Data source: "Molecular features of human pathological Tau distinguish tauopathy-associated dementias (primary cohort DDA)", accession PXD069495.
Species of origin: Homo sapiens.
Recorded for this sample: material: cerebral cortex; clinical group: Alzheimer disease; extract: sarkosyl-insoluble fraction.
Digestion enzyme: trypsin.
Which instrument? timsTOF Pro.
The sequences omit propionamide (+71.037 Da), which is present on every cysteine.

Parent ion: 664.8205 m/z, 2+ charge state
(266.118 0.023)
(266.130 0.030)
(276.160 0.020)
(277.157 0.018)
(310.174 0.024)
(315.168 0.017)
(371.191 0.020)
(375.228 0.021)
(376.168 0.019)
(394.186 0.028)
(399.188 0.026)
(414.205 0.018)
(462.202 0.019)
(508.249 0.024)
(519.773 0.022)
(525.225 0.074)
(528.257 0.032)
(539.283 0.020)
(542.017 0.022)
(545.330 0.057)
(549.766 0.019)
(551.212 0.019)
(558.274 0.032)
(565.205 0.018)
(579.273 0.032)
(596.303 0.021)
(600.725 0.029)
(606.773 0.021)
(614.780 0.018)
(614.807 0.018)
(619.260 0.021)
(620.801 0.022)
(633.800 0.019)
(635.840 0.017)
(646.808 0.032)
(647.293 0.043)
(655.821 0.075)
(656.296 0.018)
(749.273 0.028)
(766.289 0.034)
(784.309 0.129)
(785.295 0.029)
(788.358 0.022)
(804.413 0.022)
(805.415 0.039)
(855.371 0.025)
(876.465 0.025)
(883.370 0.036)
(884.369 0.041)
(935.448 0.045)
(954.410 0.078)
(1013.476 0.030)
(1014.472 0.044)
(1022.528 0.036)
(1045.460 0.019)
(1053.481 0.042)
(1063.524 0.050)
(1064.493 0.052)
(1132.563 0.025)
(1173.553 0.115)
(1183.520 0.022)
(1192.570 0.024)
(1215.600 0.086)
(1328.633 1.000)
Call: HQQMSGDVAVEK, probability 99%
Formula: C54H89N17O20S
Calculated mass: 1327.6190 Da
Precursor mass error: +5.6 ppm
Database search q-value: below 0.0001
Source protein: Microtubule-associated serine/threonine-protein kinase 1 (MAST1, Q9Y2H9)
Protein positions: 889-900
Neutral mass: 1327.626 Da
Stretches of unproven order: H1-Q2, S5-D7, E11-K12
Matched peaks: 276.160 is y2 | 375.228 is y3 | 376.168 is b3-H2O | 394.186 is b3 | 525.225 is b4 | 545.330 is y5 | 655.821 is p-H2O²⁺ | 656.296 is p-NH3²⁺ | 766.289 is b7-H2O | 784.309 is b7 | 804.413 is y8 | 883.370 is b8 | 884.369 is b8 M+1 | 935.448 is y9 | 954.410 is b9 | 1053.481 is b10 | 1063.524 is y10 | 1173.553 is y11-H2O | 1328.633 is p